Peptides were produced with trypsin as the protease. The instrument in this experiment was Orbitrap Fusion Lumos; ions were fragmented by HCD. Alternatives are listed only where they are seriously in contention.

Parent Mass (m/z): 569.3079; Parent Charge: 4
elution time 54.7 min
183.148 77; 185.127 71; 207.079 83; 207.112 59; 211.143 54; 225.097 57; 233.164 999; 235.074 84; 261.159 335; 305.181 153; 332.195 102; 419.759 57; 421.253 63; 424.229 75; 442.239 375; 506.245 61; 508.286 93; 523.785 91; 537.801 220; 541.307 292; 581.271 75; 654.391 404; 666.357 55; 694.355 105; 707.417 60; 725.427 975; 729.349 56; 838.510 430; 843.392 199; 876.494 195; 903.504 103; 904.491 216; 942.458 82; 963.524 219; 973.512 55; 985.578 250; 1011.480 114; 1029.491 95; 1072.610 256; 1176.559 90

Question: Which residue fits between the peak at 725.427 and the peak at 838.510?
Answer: Observed 113.083, residue mass 113.084, matched to leucine or isoleucine (L/I).

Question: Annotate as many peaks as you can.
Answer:
185.127  int(LA)
225.097  int(HS)
233.164  a2+
261.159  b2+
305.181  y3+
332.195  b3+
419.759  y8++
421.253  int(ALVH)
424.229  y4-H2O+
442.239  y4+
541.307  y5+
654.391  y6+
707.417  y7-H2O+
725.427  y7+
838.510  y8+
985.578  y9+
1072.610  y10+

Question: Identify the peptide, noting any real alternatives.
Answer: FLAATNNKENVSFIALVHSAK
ID confidence: very strong

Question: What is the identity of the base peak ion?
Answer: The signal at m/z 233.164 is annotated a2+: the first 2 residues (FL), charge 1+, minus CO.

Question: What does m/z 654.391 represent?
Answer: m/z 654.391 is labelled y6+, which refers to the last 6 residues (LVHSAK), charge 1+.

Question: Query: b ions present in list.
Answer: b2 and b3.

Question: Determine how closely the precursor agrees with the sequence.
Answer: The calculated value is m/z 569.3115, and the resulting error is -6.3 ppm.